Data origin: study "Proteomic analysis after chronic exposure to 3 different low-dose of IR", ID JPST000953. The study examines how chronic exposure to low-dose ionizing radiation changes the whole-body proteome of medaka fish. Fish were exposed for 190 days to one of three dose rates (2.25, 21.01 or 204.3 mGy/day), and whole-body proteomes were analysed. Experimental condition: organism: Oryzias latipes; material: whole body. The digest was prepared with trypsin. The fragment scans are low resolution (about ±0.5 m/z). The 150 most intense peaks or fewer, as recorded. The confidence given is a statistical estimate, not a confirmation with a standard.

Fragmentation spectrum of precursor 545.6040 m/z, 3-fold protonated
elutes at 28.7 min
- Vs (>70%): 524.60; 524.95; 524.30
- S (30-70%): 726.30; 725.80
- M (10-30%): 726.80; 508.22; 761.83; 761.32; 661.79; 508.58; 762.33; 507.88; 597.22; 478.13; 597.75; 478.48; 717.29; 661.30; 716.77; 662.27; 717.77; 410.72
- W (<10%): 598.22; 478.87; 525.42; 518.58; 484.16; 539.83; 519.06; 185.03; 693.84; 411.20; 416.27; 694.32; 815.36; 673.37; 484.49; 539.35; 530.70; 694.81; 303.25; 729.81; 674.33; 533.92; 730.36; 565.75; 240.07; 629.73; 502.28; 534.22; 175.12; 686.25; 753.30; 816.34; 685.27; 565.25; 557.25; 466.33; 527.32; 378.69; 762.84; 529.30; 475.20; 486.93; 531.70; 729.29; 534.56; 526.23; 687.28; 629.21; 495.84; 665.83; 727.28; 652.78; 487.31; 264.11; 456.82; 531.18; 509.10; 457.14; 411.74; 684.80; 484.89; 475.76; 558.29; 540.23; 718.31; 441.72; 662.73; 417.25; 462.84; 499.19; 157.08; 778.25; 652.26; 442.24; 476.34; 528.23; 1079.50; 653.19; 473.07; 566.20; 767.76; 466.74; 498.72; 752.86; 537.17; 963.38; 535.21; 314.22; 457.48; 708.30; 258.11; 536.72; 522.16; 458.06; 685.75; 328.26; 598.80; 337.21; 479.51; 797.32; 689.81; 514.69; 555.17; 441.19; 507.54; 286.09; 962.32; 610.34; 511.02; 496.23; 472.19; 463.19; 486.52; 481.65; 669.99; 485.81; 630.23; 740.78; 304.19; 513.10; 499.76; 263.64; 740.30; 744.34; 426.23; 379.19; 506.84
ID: LAEKDEEM(+15.99)EQIKR
Confidence: 0.99
Lower-ranked matches: -
Formula: C67H115N19O26S
Share of listed intensity explained: 18%
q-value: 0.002
Ions assigned: 175.12 y_1, 303.25 y_2, 416.27 y_3, 673.37 y_5, 410.72 y_6 2+, 597.22 y_9 2+, 661.79 y_10 2+, 726.30 y_11 2+, 761.83 y_12 2+, 508.22 y_12 3+, 185.03 b_2, 557.25 b_5, 686.25 b_6, 815.36 b_7, 417.25 y_3 isotope, 816.34 b_7 isotope